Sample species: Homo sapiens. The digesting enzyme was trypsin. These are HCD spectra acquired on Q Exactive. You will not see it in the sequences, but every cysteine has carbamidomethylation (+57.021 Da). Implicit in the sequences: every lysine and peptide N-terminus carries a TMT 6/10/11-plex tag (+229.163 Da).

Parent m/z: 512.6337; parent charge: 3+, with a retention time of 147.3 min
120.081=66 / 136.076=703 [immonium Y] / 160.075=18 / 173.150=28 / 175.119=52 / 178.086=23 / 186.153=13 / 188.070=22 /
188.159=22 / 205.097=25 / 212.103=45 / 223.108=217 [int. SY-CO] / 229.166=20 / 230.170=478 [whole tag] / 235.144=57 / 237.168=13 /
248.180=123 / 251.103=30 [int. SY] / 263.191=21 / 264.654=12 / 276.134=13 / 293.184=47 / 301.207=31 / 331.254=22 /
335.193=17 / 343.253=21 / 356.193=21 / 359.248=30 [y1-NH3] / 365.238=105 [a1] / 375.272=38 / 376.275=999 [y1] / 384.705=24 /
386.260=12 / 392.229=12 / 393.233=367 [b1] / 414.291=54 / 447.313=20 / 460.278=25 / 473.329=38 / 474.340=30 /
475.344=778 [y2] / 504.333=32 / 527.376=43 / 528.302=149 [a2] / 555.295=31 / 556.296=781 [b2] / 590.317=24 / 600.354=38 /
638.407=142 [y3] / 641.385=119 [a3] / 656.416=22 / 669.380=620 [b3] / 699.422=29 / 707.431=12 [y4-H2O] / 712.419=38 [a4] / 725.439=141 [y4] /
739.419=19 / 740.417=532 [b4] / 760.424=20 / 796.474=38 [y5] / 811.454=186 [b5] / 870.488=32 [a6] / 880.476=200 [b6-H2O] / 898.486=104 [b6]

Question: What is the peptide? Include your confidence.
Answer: {"YYIAASYVK": 0.99}

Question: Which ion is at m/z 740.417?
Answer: The m/z 740.417 peak is b4, meaning the first 4 residues (YYIA), charge 1+.